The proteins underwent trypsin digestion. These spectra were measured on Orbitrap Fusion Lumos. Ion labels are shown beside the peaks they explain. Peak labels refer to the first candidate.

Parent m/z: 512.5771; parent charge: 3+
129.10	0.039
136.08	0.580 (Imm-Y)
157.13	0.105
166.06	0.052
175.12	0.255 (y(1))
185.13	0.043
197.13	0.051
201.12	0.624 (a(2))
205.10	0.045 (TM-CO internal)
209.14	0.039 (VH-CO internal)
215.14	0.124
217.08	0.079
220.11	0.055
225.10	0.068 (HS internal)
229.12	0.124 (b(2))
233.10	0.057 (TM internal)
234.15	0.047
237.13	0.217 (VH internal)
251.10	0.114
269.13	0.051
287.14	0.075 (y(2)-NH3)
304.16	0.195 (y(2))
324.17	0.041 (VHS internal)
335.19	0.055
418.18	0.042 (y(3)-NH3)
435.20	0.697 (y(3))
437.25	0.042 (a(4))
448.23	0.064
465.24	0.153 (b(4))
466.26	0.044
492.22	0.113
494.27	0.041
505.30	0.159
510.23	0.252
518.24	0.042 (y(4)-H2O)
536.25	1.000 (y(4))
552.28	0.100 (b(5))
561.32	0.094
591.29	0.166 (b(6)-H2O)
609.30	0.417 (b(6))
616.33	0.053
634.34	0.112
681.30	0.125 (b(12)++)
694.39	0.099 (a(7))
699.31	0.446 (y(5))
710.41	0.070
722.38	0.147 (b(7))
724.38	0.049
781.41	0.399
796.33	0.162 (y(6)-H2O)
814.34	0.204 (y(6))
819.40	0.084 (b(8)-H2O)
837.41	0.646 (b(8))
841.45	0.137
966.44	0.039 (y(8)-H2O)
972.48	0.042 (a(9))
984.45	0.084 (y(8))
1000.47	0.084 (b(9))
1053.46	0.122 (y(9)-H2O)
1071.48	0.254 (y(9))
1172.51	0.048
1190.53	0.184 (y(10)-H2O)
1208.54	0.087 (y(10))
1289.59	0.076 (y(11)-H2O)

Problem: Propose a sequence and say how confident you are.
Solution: DIVHSGLDYTMER
Match confidence: 99%
Probable co-eluting peptide: ELFEGLTSK (2+, m/z 512.27): 234.15: y(2); 335.19: y(3); 505.30: y(5); 634.34: y(6); 781.41: y(7)